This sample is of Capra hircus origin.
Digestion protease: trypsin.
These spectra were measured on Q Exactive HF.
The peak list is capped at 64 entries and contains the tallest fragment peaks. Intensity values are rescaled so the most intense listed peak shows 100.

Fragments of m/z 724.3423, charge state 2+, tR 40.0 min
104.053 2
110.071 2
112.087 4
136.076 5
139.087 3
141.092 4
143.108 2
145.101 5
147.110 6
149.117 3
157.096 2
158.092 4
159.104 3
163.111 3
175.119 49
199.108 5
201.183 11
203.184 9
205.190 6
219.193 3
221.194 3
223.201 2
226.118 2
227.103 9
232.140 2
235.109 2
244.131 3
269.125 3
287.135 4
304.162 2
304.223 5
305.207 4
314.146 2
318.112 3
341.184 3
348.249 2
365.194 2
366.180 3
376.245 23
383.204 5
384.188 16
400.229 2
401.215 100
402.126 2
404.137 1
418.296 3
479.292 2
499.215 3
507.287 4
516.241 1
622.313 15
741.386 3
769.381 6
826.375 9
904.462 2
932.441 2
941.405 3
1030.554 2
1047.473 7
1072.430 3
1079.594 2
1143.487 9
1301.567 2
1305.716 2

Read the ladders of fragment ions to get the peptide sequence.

The precursor is at m/z 724.3423, its charge is 2+, and its neutral mass is 1446.670 Da.

Reading the y ions from the C-terminus, with water plus a proton (19.018) as the start:
y1 175.119: +156.101 = R
y2 304.162: +129.043 = E
y3 401.215: +97.053 = P
y4 516.241: +115.026 = D
y6 826.375: +310.134 = a mass that would fit F + Y
y7 941.405: +115.030 = D
y8 1072.430: +131.025 = M
The whole peptide (MH+) lies 375.25 above the last y ion, matching A with the terminal +304.21

The b-ion series, read from the N-terminus, with a start of 1.007 (one proton):
b1 376.245: +375.238 = A with the terminal +304.21
b2 507.287: +131.042 = M
b3 622.313: +115.026 = D
b4 769.381: +147.068 = F
b5 932.441: +163.060 = Y
b6 1047.473: +115.032 = D
From the end of the b ladder to the whole peptide (MH+, less water): 382.19 = residues not identified by this step

The matching peptide is (itraq8)-AMDFYDPER; 1446.676 Da is its calculated mass.

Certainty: 99%
Annotation:
| m/z | ion |
|---|---|
| 104.053 | imm(M) |
| 112.087 | imm(R-NH3) |
| 136.076 | imm(Y) |
| 158.092 | y1-NH3 |
| 175.119 | y1 |
| 199.108 | int(PE-CO) |
| 227.103 | int(PE) |
| 287.135 | y2-NH3 |
| 304.162 | y2 |
| 348.249 | a1 |
| 376.245 | b1 |
| 383.204 | y3-H2O |
| 384.188 | y3-NH3 |
| 401.215 | y3 |
| 479.292 | a2 |
| 499.215 | y4-NH3 |
| 507.287 | b2 |
| 516.241 | y4 |
| 622.313 | b3 |
| 741.386 | a4 |
| 769.381 | b4 |
| 826.375 | y6 |
| 932.441 | b5 |
| 941.405 | y7 |
| 1047.473 | b6 |
| 1072.430 | y8 |